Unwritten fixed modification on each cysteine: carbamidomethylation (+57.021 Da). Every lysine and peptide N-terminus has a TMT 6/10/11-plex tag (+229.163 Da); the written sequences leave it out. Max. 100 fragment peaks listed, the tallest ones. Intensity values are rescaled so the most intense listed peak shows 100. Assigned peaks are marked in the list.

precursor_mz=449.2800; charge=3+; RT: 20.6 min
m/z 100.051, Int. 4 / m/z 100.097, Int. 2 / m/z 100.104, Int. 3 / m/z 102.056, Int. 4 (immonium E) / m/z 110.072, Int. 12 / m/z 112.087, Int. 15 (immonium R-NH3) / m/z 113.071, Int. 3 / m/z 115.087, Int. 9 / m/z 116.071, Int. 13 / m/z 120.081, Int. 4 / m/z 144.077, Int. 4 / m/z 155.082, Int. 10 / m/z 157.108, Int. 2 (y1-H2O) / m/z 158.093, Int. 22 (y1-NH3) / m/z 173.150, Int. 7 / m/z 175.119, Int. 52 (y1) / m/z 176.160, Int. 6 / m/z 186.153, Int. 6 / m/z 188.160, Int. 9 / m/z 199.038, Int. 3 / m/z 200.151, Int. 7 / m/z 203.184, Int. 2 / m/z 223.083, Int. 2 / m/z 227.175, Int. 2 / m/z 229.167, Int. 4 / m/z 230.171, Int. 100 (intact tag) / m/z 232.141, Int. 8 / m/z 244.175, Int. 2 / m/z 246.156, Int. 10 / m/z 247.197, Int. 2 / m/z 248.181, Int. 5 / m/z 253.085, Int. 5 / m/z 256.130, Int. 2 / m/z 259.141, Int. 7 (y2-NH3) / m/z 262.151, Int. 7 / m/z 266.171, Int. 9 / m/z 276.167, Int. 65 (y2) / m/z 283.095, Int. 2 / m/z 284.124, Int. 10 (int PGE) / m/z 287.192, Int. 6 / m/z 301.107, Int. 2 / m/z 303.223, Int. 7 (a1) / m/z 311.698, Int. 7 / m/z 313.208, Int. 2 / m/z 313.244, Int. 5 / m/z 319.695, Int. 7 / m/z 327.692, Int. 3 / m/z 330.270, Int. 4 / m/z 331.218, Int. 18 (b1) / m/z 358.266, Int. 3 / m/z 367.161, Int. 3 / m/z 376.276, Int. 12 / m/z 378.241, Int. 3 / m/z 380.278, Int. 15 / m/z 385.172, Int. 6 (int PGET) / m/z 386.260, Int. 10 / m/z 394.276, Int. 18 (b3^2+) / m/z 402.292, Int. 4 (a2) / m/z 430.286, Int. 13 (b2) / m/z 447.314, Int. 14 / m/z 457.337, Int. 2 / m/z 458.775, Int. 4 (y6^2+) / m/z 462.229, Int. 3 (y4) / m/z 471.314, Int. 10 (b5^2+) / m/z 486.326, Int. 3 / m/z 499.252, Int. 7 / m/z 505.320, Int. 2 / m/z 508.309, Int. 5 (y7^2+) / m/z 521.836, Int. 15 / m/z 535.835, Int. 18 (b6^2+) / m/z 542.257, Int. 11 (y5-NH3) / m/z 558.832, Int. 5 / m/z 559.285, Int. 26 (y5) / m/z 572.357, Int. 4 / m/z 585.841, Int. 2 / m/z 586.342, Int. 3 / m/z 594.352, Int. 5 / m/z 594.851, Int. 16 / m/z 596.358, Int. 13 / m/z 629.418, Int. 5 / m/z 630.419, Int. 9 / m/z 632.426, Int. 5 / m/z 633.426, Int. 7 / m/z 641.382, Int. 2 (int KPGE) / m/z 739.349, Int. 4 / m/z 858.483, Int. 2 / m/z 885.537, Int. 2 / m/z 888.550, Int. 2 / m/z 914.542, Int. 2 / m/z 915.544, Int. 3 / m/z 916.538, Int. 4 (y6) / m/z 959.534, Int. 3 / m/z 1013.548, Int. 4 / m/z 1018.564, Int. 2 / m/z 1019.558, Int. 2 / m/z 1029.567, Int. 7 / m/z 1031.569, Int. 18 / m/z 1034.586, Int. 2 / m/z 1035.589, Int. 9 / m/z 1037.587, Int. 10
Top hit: TVKPGETR
Estimated confidence: very high, 99%
Mods: only the fixed ones; Monoisotopic mass: 1344.8131 Da; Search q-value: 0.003; Source protein: Titin (Ttn, A2ASS6)

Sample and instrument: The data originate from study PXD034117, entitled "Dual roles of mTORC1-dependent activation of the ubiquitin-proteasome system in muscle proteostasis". The sample comes from Mus musculus. Proteolytic enzyme: trypsin. Spectra were acquired on Q Exactive HF.